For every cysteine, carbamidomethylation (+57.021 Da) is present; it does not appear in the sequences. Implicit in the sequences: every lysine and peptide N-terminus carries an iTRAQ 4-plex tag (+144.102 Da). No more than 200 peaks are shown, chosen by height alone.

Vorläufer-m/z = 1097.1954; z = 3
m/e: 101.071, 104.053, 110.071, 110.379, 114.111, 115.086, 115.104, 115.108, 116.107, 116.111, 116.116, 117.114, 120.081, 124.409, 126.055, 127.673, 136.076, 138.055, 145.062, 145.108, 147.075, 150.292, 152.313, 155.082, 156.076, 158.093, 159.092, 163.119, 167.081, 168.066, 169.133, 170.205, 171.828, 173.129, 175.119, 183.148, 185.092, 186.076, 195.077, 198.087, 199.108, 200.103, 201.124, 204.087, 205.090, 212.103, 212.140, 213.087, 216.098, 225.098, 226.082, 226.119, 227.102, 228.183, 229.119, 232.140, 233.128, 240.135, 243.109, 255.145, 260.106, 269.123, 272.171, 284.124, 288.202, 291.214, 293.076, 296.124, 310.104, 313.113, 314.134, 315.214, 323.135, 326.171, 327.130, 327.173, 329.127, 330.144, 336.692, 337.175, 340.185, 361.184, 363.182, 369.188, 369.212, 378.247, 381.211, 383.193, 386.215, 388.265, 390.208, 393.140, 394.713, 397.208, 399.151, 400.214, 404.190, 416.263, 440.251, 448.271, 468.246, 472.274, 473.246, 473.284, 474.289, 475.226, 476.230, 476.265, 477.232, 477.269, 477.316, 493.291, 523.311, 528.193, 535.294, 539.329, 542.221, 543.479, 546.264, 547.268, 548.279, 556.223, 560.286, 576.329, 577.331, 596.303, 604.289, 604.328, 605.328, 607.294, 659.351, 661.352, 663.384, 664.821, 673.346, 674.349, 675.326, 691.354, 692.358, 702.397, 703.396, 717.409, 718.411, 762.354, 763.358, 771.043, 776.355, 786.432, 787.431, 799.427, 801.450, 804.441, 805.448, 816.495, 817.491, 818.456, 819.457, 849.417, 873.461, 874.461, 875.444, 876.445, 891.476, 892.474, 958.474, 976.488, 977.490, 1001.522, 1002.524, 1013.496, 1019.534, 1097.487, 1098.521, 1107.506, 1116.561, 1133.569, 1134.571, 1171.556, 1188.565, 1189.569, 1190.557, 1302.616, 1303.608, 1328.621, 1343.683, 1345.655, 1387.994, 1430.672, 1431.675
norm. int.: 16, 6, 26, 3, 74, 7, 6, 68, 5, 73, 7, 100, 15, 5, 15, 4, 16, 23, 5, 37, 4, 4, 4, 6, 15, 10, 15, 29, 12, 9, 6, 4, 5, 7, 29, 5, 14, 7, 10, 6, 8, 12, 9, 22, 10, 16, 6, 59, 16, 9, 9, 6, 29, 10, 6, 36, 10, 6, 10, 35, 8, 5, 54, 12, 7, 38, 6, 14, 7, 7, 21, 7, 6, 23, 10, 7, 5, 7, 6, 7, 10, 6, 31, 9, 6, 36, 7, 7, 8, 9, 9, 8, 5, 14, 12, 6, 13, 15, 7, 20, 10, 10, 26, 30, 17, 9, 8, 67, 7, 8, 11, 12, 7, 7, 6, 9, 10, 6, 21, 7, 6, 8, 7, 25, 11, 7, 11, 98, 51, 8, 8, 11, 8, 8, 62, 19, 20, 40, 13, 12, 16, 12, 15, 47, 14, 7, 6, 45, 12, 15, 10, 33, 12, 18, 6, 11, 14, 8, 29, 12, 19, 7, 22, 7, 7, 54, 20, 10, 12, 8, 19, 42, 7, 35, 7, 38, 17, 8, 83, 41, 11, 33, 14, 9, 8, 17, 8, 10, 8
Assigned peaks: {"117.114": "reporter ion", "604.328": "b4", "1188.565": "y11", "114.111": "reporter ion", "116.111": "reporter ion", "115.108": "reporter ion", "476.265": "b3", "673.346": "b5-H2O", "213.087": "int PD", "976.488": "y9", "272.171": "y2", "605.328": "b4 iso1", "762.354": "y7", "786.432": "b6-H2O", "1189.569": "y11 iso1", "691.354": "b5", "1133.569": "b9", "145.108": "cleaved tag", "232.140": "b1", "255.145": "y2-NH3", "804.441": "b6", "1302.616": "y12", "363.182": "b2", "175.119": "y1", "873.461": "b7-H2O", "473.246": "y4", "576.329": "a4", "326.171": "int PDL", "891.476": "b7", "314.134": "int PDT", "546.264": "y10++", "675.326": "y6", "448.271": "a3", "977.490": "y9 iso1", "674.349": "b5-H2O iso1", "1019.534": "b8", "875.444": "y8", "1345.655": "b11", "1134.571": "b9 iso1", "216.098": "int QS", "212.103": "int NP", "101.071": "imm(Q)", "185.092": "int PD-CO", "1303.608": "y12 iso1", "397.208": "int PDLA", "296.124": "int PDT-H2O", "763.358": "y7 iso1", "692.358": "b5 iso1", "805.448": "b6 iso1", "874.461": "b7-H2O iso1", "200.103": "int AQ", "787.431": "b6-H2O iso1", "1002.524": "b8-H2O iso1", "577.331": "a4 iso1", "604.289": "y5", "243.109": "int QN", "1430.672": "y13", "1001.522": "b8-H2O", "327.130": "int NPD", "158.093": "y1-NH3", "468.246": "int PDLAA", "201.124": "int SL", "1328.621": "b11-NH3", "369.188": "y3-NH3", "260.106": "int QM", "386.215": "y3", "1431.675": "y13 iso1", "1171.556": "y11-NH3", "477.269": "b3 iso1", "327.173": "int PDL iso1", "173.129": "int SL-CO", "892.474": "b7 iso1", "958.474": "y9-H2O", "1116.561": "b9-NH3", "876.445": "y8 iso1", "116.116": "reporter ion", "596.303": "int PDLAAQ", "115.104": "reporter ion", "198.087": "int QS-H2O", "104.053": "imm(M)", "229.119": "int DL", "116.107": "reporter ion"}
Peptide: SMLQSLSQNPDLAAQMQNPDTLSAMSNPR (99%)
Formula: C132[13C]3H225N40[15N]O48S3 | Monoisotopic mass: 3288.5659 Da | Precursor mass error: -0.5 ppm | Intensity explained: 64%

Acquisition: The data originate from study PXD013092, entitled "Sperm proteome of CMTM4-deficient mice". Sample: Mus musculus. Sample details: material: sperm; itraq mix: Cmtm4 knockout and wild type. Proteins were proteolysed with trypsin. Spectra were acquired on Q Exactive.